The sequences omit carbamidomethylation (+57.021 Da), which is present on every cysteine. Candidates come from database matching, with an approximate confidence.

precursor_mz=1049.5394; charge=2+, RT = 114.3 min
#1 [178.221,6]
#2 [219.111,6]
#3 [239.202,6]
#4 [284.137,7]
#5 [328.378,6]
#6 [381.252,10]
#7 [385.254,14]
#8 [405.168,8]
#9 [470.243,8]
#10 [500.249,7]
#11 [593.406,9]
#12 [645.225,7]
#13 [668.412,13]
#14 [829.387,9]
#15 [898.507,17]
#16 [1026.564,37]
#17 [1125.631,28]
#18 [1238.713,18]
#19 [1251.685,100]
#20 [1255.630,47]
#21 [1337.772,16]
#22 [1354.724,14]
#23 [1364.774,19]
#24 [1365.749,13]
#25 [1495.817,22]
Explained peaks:
1251.685: y12
1026.564: y9
1495.817: y14
1364.774: y13
385.254: y3
668.412: y6
829.387: b10-H2O
470.243: int. PAGMI
What it could be:
1. GASGSGSVMLPAGMINPSVPIR | fairly confident
Monoisotopic mass: 2097.0711 Da; Intensity explained: 50%; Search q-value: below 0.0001; Protein match: Neurobeachin (NBEA, Q8NFP9); Location: 47-68; Species: Homo sapiens

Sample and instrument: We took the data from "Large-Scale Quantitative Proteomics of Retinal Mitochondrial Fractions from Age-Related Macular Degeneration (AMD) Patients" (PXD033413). The sample comes from Homo sapiens. Conditions of this sample: material: retinal pigment epithelium, organelle-enriched fraction; clinical group: no AMD (Minnesota Grading System stage 1). Protease: trypsin. Data acquired on Orbitrap Fusion Lumos.